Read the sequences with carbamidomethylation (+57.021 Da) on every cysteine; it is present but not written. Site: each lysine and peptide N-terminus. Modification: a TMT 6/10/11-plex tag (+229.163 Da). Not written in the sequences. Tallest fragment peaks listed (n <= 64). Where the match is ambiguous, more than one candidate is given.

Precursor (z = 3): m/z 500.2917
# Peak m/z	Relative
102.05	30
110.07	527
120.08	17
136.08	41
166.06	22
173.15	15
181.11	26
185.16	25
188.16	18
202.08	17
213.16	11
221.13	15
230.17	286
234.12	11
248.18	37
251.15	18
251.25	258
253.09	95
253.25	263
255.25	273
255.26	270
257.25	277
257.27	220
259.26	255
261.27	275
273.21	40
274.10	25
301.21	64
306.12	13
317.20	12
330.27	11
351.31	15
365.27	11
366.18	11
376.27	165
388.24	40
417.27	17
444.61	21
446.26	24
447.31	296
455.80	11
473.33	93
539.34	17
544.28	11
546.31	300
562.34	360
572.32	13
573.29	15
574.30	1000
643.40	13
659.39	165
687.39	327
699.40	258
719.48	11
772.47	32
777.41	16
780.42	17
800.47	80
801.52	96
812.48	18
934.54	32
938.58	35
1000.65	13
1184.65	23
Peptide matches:
  ASGEIIHDAK, very strong
Modified residues: only the fixed ones | Molecular formula: C60[13C]8H113N15[15N]2O20 | Calculated monoisotopic mass: 1497.8557 Da | Error: -1.6 ppm | Residues the ladder does not order: G3-E4
Interpreted peaks:
  376.27 y1
  447.31 y2
  562.34 y3
  699.40 y4
  812.48 y5
  301.21 b1
  388.24 b2
  574.30 b4
  687.39 b5
  800.47 b6
  273.21 a1
  417.27 a3
  546.31 a4
  659.39 a5
  772.47 a6
  251.15 int. IH
  253.09 int. HD
  274.10 int. SGE
  366.18 int. IHD
  102.05 imm E
  110.07 imm H
  230.17 cleaved tag

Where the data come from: The material is from Mytilus galloprovincialis. The proteins underwent trypsin digestion. MS instrument: LTQ Orbitrap Elite.